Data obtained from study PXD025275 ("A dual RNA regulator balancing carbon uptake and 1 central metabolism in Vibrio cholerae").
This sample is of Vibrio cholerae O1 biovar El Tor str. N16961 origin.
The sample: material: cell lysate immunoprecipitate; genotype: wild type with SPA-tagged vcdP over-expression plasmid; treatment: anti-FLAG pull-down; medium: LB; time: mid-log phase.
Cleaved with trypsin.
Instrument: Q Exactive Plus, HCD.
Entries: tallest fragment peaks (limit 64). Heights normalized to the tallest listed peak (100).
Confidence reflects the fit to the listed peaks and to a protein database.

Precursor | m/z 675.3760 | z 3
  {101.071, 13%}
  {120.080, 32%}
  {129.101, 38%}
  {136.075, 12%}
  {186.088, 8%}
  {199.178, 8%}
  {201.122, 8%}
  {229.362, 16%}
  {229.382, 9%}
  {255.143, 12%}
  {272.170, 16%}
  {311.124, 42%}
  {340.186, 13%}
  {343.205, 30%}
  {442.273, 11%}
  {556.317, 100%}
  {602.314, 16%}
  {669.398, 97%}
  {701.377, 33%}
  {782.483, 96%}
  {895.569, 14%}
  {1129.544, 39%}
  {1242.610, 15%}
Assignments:
m/z 272.17: y2
m/z 343.21: y3
m/z 442.27: y4
m/z 556.32: y5
m/z 669.40: y6
m/z 782.48: y7
m/z 895.57: y8
m/z 602.31: b5
m/z 701.38: b6
m/z 1129.54: b10
m/z 1242.61: b11
m/z 255.14: y2-NH3
m/z 186.09: int. GQ
m/z 340.19: int. PLE
m/z 101.07: immonium Q
m/z 136.08: immonium Y
Assignment: VPLEYVQDGQIILNVAPR, 0.99
Error: -2.0 ppm
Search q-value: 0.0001
Organism: Vibrio cholerae
Measured neutral mass: 2023.106 Da
Order not shown by the fragments: V1-Y5, Q7-Q10, P17-R18